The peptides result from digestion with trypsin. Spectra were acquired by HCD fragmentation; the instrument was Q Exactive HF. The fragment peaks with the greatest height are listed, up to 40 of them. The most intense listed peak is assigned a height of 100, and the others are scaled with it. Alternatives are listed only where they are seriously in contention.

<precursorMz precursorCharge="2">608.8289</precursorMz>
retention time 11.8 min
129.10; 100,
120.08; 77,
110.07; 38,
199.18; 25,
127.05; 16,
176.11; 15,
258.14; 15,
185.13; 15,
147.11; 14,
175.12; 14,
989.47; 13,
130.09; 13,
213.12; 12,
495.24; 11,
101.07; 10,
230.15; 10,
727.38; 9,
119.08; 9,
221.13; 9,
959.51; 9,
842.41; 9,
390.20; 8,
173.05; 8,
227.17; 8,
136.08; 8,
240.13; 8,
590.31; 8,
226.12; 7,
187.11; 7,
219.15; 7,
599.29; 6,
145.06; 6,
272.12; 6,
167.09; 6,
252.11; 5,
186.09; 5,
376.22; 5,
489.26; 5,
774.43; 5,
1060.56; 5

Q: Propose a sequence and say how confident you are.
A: [Carbamidomethyl]-VTGQALTVNEK
P(correct): 85%

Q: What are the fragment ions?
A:
| m/z | ion |
|---|---|
| 147.11 | y1 |
| 390.20 | y3 |
| 489.26 | y4 |
| 590.31 | y5 |
| 774.43 | y7 |
| 959.51 | y9 |
| 1060.56 | y10 |
| 258.14 | b2 |
| 130.09 | y1-NH3 |
| 240.13 | b2-H2O |
| 129.10 | a1 |
| 230.15 | a2 |
| 101.07 | Imm-Q |

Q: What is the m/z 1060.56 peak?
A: Ion y10 is the peak at m/z 1060.56: the last 10 residues (TGQALTVNEK), charge 1+.

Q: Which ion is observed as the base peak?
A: The peak at m/z 129.10 comes from a1, that is, the first residue (V), charge 1+, minus CO.

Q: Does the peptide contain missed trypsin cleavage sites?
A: No site was missed.